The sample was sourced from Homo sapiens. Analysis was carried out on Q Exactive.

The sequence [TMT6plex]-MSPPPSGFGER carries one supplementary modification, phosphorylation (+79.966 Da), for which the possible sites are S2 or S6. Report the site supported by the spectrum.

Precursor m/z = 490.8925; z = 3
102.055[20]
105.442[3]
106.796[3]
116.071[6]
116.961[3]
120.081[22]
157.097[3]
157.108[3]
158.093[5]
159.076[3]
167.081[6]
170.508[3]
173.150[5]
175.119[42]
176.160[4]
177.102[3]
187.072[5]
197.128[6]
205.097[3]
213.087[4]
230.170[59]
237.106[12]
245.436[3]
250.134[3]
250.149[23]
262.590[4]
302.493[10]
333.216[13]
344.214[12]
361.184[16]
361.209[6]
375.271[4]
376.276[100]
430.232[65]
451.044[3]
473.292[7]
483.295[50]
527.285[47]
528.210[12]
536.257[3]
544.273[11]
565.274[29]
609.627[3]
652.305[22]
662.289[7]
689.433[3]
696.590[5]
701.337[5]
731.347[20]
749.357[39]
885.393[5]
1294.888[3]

The ions b2 at 528.210, y6 at 652.305 and y7 at 749.357 fit S2 and not S6. The modification is located at S2, i.e. [TMT6plex]-MS[Phospho]PPPSGFGER.

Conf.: 99%
Peak labels: b2-98 430.232; intact tag 230.170; b3-98 527.285; y1 175.119; y7 749.357; y5 565.274; imm. F 120.081; y6 652.305; imm. E 102.055; y7-18 731.347; y3 361.184; a1 333.216; b2 528.210; b1 361.209; y1-17 158.093; GE internal 187.072; GF-28 internal 177.102; GF internal 205.097; GE-28 internal 159.076; y1-18 157.108